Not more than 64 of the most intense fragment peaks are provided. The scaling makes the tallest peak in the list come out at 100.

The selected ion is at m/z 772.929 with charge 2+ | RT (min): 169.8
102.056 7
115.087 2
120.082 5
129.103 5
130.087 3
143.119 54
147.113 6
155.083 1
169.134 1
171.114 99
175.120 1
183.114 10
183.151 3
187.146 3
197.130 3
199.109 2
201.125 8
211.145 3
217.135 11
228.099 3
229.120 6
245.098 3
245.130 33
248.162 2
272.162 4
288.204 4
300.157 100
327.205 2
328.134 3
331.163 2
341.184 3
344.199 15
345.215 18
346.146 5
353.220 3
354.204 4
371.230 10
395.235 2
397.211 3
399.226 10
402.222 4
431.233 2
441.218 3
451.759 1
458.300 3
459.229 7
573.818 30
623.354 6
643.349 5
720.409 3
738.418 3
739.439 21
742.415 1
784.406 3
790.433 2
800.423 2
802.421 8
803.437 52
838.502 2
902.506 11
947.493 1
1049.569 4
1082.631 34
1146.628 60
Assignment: GLEVPFVPM[Oxidation]TLPTK (prob. 0.99)
Modified residues: oxidation on M9
Calculated monoisotopic mass: 1543.8320 Da
Explained intensity: 91%
Bond coverage: 10 of 13
Precursor neutral mass: 1543.843 Da
Marked peaks:
b3: 300.157
b2: 171.114
y10: 1146.628
a2: 143.119
y7: 803.437
y10-64: 1082.631
internal PF: 245.130
y10^2: 573.818
y7-64: 739.439
y3: 345.215
internal VPF: 344.199
y8: 902.506
internal PF-28: 217.135
b4: 399.226
a4: 371.230
internal EV-28: 201.125
E immonium: 102.056
internal PM[Oxidation]TL: 459.229
y1: 147.113
internal EV: 229.120
y11^2: 623.354
F immonium: 120.082
b6: 643.349
internal PM[Oxidation]T: 346.146
y1-18: 129.103
a3: 272.162
y9: 1049.569
y7^2: 402.222
y1-17: 130.087
y4: 458.300
internal LP-28: 183.151
internal PM[Oxidation]: 245.098
internal LP: 211.145
internal PM[Oxidation]T-18: 328.134
internal VP: 197.130
internal PT: 199.109
y8-64: 838.502
y2: 248.162
y3-18: 327.205
internal VP-28: 169.134
b7: 742.415
y8^2: 451.759

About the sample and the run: The sample material stems from Homo sapiens. Experimental condition: method: Q Exactive, LC-MS/MS. Digested with trypsin. The technique used to fragment the peptides was HCD.